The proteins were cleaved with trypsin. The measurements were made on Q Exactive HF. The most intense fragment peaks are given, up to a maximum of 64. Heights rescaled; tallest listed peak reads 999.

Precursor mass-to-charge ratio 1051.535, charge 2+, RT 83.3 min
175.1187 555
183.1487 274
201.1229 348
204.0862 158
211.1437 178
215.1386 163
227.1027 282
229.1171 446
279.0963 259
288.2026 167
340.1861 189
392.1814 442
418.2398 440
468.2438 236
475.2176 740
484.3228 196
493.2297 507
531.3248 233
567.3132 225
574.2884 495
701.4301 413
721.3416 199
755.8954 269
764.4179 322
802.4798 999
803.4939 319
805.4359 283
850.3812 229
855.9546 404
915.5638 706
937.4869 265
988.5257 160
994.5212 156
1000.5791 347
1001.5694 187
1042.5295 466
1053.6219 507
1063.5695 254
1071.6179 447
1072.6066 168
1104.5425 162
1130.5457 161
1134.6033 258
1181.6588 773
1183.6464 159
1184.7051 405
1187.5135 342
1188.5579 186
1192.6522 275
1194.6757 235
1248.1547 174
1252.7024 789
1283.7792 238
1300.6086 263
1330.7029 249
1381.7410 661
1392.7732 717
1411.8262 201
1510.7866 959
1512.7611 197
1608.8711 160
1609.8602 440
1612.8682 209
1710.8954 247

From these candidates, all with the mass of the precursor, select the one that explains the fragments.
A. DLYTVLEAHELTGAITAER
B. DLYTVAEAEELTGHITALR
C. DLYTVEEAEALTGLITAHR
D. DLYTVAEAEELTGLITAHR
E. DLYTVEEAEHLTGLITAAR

Best fit: E
Ion matches (b and y): 12 for A, 12 for B, 16 for C, 11 for D and 23 for E.

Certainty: 0.90
Labelled peaks:
802.4798 → y8
1510.7866 → y14
1252.7024 → y12
1181.6588 → y11
475.2176 → b4-H2O
915.5638 → y9
1381.7410 → y13
175.1187 → y1
493.2297 → b4
574.2884 → b5-H2O
1042.5295 → precursor-H2O++
229.1171 → b2
392.1814 → b3
418.2398 → y4
1609.8602 → y15
701.4301 → y7
855.9546 → y16++
201.1229 → a2
1187.5135 → b10
805.4359 → y15++
755.8954 → y14++
937.4869 → y17++
1300.6086 → b11
1710.8954 → y16
531.3248 → y5
850.3812 → b7
721.3416 → b6
215.1386 → int. LT
Apparently also in the isolation window: STYPELQVIAGNVVTIAQAK, 2+, precursor 1051.58. Ions: y10 1000.5791, y11 1071.6179, y12 1184.7051, y14 1411.8262